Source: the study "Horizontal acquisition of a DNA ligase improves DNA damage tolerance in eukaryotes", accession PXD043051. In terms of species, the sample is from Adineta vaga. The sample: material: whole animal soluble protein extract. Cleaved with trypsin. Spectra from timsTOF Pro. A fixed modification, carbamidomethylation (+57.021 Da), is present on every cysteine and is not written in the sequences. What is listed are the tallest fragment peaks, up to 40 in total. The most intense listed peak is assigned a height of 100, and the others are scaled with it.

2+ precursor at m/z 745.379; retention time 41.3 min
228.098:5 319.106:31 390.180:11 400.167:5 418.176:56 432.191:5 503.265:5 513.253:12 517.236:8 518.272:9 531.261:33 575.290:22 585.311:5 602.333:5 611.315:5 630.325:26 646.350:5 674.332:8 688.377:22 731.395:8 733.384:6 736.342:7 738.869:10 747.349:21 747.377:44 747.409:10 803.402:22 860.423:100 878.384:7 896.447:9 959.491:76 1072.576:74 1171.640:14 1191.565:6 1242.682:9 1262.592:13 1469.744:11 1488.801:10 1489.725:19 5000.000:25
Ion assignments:
ion	m/z
b3	319.106
a4	390.180
b4-H2O	400.167
b4	418.176
a5	503.265
b5-H2O	513.253
y5	518.272
b5	531.261
y6	575.290
a6	602.333
b6	630.325
y7	688.377
y8	803.402
y9	860.423
y10	959.491
y11	1072.576
y12	1171.640
y13	1242.682
Best match: SCAVIVGDIGGTNAR
Posterior probability: 0.99
Modifications: only the fixed ones | Calculated monoisotopic mass: 1488.7355 Da | Intensity explained: 69% | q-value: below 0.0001